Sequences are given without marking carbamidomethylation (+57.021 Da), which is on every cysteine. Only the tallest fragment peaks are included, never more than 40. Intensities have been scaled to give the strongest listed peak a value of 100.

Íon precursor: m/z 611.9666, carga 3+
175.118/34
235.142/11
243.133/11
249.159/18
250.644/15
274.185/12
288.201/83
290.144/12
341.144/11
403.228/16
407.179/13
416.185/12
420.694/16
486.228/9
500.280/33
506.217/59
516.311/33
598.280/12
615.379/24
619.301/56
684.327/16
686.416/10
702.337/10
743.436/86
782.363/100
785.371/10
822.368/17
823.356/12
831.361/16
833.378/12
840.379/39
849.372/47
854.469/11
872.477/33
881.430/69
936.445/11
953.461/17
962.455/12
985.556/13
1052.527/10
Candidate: SPQDGLANGIVYISEDR
Estimated confidence: confident
Modified residues: none | Molecular formula: C78H124N22O29 | Precursor mass error: -6.8 ppm | Matched intensity: 44% | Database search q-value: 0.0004 | Neutral mass: 1832.878 Da | Stretches of unproven order: S1-L6, A7-G9, S14-E15
Annotated peaks:
175.118/34 (y1)
235.142/11 (?)
243.133/11 (?)
249.159/18 (?)
250.644/15 (?)
274.185/12 (?)
288.201/83 (?)
290.144/12 (y2)
341.144/11 (internal PQD)
403.228/16 (?)
407.179/13 (?)
416.185/12 (?)
420.694/16 (?)
486.228/9 (?)
500.280/33 (?)
506.217/59 (y4)
516.311/33 (?)
598.280/12 (b6)
615.379/24 (?)
619.301/56 (y5)
684.327/16 (?)
686.416/10 (?)
702.337/10 (?)
743.436/86 (?)
782.363/100 (y6)
785.371/10 (?)
822.368/17 (b9-H2O)
823.356/12 (b9-NH3)
831.361/16 (?)
833.378/12 (?)
840.379/39 (b9)
849.372/47 (?)
854.469/11 (?)
872.477/33 (?)
881.430/69 (y7)
936.445/11 (b10-NH3)
953.461/17 (b10)
962.455/12 (?)
985.556/13 (?)
1052.527/10 (b11)

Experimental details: The digest was prepared with trypsin. The spectra come from Orbitrap Fusion Lumos, and fragmentation was by HCD.